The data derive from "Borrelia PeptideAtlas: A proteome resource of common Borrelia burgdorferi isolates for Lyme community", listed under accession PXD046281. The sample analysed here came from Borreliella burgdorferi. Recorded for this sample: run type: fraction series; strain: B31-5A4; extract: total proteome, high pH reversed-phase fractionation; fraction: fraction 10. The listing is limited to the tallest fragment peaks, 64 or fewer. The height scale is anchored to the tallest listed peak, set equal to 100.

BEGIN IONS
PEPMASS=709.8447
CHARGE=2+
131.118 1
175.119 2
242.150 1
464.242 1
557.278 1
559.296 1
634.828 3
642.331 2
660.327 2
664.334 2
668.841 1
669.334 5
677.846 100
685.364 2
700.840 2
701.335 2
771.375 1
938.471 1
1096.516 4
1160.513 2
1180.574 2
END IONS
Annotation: -
Proposed sequence: no peptide assigned
Precursor neutral mass: 1417.675 Da